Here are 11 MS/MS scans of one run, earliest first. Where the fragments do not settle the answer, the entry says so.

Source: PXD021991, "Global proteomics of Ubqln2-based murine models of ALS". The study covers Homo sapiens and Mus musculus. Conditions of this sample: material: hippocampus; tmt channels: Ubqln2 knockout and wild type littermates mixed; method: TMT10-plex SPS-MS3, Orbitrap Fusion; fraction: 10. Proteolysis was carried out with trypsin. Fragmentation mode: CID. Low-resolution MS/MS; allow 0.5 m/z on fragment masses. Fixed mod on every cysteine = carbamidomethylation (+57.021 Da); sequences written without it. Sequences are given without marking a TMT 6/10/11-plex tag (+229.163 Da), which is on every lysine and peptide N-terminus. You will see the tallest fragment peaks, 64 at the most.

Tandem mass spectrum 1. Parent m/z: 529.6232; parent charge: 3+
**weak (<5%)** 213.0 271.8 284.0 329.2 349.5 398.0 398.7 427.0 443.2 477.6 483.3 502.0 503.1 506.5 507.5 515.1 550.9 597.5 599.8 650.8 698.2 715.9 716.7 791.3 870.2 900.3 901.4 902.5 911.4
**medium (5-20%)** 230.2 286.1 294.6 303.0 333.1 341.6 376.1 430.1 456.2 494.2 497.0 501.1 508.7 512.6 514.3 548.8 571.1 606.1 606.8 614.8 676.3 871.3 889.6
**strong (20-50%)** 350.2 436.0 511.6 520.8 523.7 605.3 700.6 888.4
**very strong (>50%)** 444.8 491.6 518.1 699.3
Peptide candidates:
#1 VNQQPN[Deamidated]ANDK	0.99
Calculated monoisotopic mass: 1585.8466 Da | Protein match: Ubiquitin carboxyl-terminal hydrolase 14 (Usp14, Q9JMA1) | Position in protein: 382-391 | Precursor neutral mass: 1585.848 Da | Order not fixed by the main ion series: none
Peaks accounted for: 286.1 [b3^2]; 329.2 [b1]; 350.2 [b4^2]; 376.1 [y1]; 398.7 [b5^2]; 443.2 [b2]; 444.8 [y6^2]; 456.2 [b6^2]; 491.6 [b7^2]; 508.7 [y7^2]; 523.7 [p-18^3]; 548.8 [b8^2]; 605.3 [y3]; 606.1 [y3 13C]; 676.3 [y4]; 699.3 [b4]; 791.3 [y5]; 888.4 [y6]; 911.4 [b6]

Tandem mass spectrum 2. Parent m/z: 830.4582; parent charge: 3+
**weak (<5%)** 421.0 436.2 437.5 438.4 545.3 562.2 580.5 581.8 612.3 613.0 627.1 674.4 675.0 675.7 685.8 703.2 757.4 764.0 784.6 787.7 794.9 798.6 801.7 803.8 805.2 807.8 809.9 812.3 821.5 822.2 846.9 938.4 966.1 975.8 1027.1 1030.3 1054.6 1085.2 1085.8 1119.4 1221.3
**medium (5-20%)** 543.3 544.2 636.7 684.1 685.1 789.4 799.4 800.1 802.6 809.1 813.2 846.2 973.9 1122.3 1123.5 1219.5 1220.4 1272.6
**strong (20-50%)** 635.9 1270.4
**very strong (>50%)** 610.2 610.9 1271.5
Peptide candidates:
#1 HAPPPAAVN[Deamidated]GQPPPEPSAPAK	0.98
Calculated monoisotopic mass: 2488.3480 Da | Protein match: La-related protein 1 (Larp1, Q6ZQ58) | Position in protein: 105-125 | Precursor neutral mass: 2488.353 Da | Order not fixed by the main ion series: H1-Q11, P13-E15, P16-A18, P19-K21
Peaks accounted for: 544.2 [y3]; 545.3 [y3 13C]; 610.2 [y10^2]; 635.9 [b11^2]; 684.1 [b12^2 or y5-18]; 799.4 [y6]; 1122.3 [y9]; 1219.5 [y10]; 1270.4 [b11]

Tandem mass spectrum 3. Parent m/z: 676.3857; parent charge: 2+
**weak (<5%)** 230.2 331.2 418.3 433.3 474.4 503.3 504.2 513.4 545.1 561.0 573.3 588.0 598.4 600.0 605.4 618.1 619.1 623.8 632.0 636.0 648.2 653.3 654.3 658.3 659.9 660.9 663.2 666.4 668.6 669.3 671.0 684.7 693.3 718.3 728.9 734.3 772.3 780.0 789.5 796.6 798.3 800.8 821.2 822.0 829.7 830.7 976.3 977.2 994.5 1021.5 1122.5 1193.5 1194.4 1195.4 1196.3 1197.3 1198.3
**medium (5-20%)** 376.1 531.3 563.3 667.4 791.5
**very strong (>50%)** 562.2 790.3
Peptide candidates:
#1 TSISGN[Deamidated]WK	0.98
Calculated monoisotopic mass: 1350.7549 Da | Precursor neutral mass: 1350.757 Da | Order not fixed by the main ion series: G5-N6
Peaks accounted for: 331.2 [b1]; 376.1 [y1]; 418.3 [b2]; 531.3 [b3]; 545.1 [y2-17]; 562.2 [y2]; 563.3 [y2 13C]; 618.1 [b4]; 667.4 [p-18^2]; 734.3 [y4]; 772.3 [b6-18]; 790.3 [b6]; 821.2 [y5]; 976.3 [b7]; 977.2 [b7 13C]; 1021.5 [y7]

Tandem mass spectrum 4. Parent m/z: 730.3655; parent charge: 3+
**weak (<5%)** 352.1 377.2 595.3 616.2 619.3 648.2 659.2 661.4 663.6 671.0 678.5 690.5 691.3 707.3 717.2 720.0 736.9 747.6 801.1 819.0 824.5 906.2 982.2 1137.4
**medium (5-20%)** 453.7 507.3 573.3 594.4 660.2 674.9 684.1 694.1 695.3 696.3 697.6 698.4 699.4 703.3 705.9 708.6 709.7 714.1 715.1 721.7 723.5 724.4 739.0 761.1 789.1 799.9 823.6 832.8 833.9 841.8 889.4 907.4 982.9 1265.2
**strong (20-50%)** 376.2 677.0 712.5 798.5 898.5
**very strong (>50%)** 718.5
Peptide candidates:
#1 DDLSTN[Deamidated]GGFQTQTSMK	0.85
Calculated monoisotopic mass: 2188.0724 Da | Protein match: Dedicator of cytokinesis protein 10 (Dock10, Q8BZN6) | Position in protein: 1238-1253 | Precursor neutral mass: 2188.075 Da | Order not fixed by the main ion series: D1-L3, N6-F9, Q10-T11
Peaks accounted for: 376.2 [y1]; 377.2 [y1 13C]; 507.3 [y2]; 573.3 [b3]; 594.4 [y3]; 595.3 [y3 13C]; 660.2 [b4]; 661.4 [b4 13C]; 684.1 [b11^2]; 695.3 [y4]; 696.3 [y4 13C]; 715.1 [y11^2]; 724.4 [p-18^3]; 739.0 [b12-18^2]; 761.1 [b5]; 798.5 [b13^2]; 823.6 [y5]; 824.5 [y5 13C]; 832.8 [b14-18^2]; 841.8 [b14^2]; 898.5 [b15-18^2]; 1137.4 [b9]

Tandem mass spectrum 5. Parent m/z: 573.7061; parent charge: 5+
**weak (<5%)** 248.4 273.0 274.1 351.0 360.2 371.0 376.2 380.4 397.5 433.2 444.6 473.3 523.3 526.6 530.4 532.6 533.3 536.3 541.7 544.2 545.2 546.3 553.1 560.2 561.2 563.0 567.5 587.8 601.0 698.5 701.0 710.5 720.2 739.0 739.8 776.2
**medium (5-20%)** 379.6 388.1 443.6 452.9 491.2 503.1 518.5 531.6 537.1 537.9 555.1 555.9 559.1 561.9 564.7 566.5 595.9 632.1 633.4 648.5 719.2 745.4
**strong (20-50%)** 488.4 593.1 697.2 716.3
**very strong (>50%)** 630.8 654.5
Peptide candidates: unknown
Precursor neutral mass: 2863.494 Da

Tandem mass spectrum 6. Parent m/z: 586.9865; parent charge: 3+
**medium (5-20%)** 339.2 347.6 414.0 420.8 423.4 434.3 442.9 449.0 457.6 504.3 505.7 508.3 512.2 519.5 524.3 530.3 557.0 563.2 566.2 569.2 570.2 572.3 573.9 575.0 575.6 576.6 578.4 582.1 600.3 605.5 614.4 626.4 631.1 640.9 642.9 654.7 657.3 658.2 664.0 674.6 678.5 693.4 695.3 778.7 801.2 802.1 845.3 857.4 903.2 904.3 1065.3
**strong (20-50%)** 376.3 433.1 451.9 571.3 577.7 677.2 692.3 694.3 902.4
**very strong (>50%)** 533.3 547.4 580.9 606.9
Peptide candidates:
#1 SAAGDTLGYFNGK	0.99
Calculated monoisotopic mass: 1757.9354 Da | Protein match: ADP-ribosylhydrolase ARH1 (Adprh, P54923) | Position in protein: 16-28 | Precursor neutral mass: 1757.938 Da | Order not fixed by the main ion series: S1-D5, T6-L7
Peaks accounted for: 347.6 [y4^2]; 376.3 [y1]; 423.4 [b7^2]; 433.1 [y2]; 434.3 [y2 13C]; 451.9 [b8^2]; 457.6 [y6^2]; 530.3 [y3-17]; 533.3 [b9^2]; 547.4 [y3]; 580.9 [p-18^3]; 606.9 [b10^2]; 631.1 [b5]; 664.0 [b11^2]; 677.2 [y4-17 or y11-18^2]; 692.3 [b12^2]; 694.3 [y4]; 695.3 [y4 13C]; 845.3 [b7]; 857.4 [y5]; 902.4 [b8]; 903.2 [b8 13C]; 1065.3 [b9]

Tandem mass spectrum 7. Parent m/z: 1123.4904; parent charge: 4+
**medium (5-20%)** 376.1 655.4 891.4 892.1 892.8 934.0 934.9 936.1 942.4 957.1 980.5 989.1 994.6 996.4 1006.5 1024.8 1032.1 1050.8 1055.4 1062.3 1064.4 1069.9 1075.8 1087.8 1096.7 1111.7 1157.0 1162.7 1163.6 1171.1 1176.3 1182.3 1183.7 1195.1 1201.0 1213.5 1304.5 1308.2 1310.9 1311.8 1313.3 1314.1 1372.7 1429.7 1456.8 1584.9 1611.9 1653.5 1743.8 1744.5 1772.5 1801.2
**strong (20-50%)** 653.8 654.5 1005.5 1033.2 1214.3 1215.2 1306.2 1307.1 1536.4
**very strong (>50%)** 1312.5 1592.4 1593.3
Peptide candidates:
#1 SSCEGTECQNGANCVDQ[Deamidated]GSRPVCQCLPGFGGPECEK	0.45
#2 SSCEGTECQN[Deamidated]GANCVDQGSRPVCQCLPGFGGPECEK	0.20
#3 SSCEGTECQNGANCVDQGSRPVCQ[Deamidated]CLPGFGGPECEK	0.15
#4 SSCEGTECQNGANCVDQGSRPVCQCLPGFGGPECEK with an M+1 precursor	0.05
Precursor neutral mass: 4489.932 Da
Peaks accounted for (top candidate): 653.8 [y10^2]; 891.4 [y5]; 942.4 [b15^2]; 980.5 [b7]; 994.6 [y24^3]; 1005.5 [y7]; 1006.5 [y7 13C]; 1064.4 [b17^2]; 1171.1 [y29^3]; 1214.3 [y30^3 or b20^2]; 1312.5 [b22^2]; 1456.8 [b24^2]; 1536.4 [b25^2]; 1593.3 [b26^2]; 1743.8 [b29^2]; 1772.5 [b30^2]; 1801.2 [b31^2]

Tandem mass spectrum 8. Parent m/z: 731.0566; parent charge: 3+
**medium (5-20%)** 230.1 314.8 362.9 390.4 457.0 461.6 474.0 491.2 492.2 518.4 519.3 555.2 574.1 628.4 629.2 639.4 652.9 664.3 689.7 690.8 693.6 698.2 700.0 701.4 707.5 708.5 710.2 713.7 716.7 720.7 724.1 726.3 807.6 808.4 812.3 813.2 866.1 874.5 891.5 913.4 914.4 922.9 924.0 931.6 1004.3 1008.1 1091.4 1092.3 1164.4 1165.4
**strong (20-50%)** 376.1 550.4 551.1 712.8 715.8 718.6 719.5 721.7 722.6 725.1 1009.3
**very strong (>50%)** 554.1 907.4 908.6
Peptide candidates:
#1 VYWETGAQITSPHDK with an M+1 precursor	0.90
Calculated monoisotopic mass: 2189.1523 Da | Precursor neutral mass: 2190.148 Da (M+1 peak) | Order not fixed by the main ion series: W3-Q8, S11-P12
Peaks accounted for: 314.8 [y3^2]; 376.1 [y1]; 491.2 [y2]; 492.2 [b2]; 628.4 [y3]; 639.4 [b9^2]; 689.7 [b10^2]; 812.3 [y5]; 913.4 [y6]; 914.4 [y6 13C]; 931.6 [y14^2]; 1164.4 [b8]

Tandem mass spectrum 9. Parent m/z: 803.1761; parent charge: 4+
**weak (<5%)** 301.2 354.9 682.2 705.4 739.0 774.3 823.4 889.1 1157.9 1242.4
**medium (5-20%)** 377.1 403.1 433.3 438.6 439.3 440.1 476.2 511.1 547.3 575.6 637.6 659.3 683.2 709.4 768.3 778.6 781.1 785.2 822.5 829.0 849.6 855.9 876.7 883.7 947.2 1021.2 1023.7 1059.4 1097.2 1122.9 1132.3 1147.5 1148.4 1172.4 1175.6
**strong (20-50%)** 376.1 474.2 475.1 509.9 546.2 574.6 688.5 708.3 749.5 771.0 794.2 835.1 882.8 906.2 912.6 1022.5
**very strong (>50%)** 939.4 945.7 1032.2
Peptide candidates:
#1 APAPAAPAAAEPQAEAPAAAASSEQSVAVK with a sodium ion in place of a proton (+21.982 Da); the site is not settled	0.40
Precursor neutral mass: 3208.675 Da
Peaks accounted for: 301.2 [b1]; 376.1 [y1]; 377.1 [y1 13C]; 438.6 [b8^2]; 474.2 [b9^2]; 475.1 [y2]; 476.2 [y2 13C]; 509.9 [b10^2]; 546.2 [y3]; 547.3 [y3 13C]; 708.3 [b6]; 709.4 [b6 13C]; 1032.2 [y19^2]; 1132.3 [y21^2]; 1147.5 [b11]; 1148.4 [b11 13C]; 1175.6 [b24^2]

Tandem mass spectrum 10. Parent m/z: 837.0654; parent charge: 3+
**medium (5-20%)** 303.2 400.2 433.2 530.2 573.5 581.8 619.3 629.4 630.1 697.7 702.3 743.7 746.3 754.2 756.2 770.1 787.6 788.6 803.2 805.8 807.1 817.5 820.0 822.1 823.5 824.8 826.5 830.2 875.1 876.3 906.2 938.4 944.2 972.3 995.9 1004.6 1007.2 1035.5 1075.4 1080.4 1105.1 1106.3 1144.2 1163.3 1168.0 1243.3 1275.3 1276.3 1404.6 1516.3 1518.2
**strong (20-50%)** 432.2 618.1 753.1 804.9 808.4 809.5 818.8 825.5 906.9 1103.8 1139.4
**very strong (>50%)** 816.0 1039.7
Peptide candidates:
#1 GLPSSASDMSLQ[Deamidated]TEEQWEAGR	0.60
#2 GLPSSASDMSLQTEEQWEAGR with an M+1 precursor	0.15
#3 GLPSSASDMSLQTEEQ[Deamidated]WEAGR	0.15
Protein match: Protein bassoon (Bsn, O88737) | Position in protein: 2538-2558 | Precursor neutral mass: 2508.174 Da
Peaks accounted for (top candidate): 303.2 [y3]; 400.2 [b2]; 432.2 [y4]; 433.2 [y4 13C]; 581.8 [b10^2]; 618.1 [y5 or y10^2]; 629.4 [b11-18^2]; 746.3 [y6]; 753.1 [b13^2]; 1004.6 [y8]; 1007.2 [y18^2]; 1039.7 [b17^2]; 1075.4 [b9]; 1103.8 [b18^2]; 1139.4 [b19^2]; 1168.0 [b20^2]; 1404.6 [b12]

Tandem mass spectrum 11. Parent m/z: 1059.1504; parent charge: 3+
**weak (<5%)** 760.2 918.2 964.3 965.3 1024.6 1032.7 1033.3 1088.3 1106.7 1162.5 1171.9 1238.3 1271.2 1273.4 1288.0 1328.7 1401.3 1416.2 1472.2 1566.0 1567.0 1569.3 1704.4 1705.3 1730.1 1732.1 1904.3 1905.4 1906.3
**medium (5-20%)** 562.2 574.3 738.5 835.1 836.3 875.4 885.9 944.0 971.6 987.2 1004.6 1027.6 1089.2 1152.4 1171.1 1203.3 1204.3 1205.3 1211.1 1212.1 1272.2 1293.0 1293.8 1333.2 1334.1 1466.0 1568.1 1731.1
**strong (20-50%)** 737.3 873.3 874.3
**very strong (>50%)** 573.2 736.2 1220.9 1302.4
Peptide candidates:
#1 TACPTITNDPDCQ[Deamidated]SLCFEVYPETAR	0.70
#2 TACPTITN[Deamidated]DPDCQSLCFEVYPETAR	0.10
Precursor neutral mass: 3174.429 Da
Peaks accounted for (top candidate): 562.2 [b3]; 573.2 [y5]; 574.3 [y5 13C]; 736.2 [y6]; 760.2 [b5]; 835.1 [y7]; 836.3 [y7 13C]; 873.3 [b6]; 964.3 [y8]; 987.2 [y16^2]; 1088.3 [b8]; 1152.4 [y19^2]; 1171.1 [b18^2]; 1203.3 [b9]; 1204.3 [b9 13C]; 1220.9 [b19^2]; 1293.0 [b20-18^2]; 1302.4 [b20^2]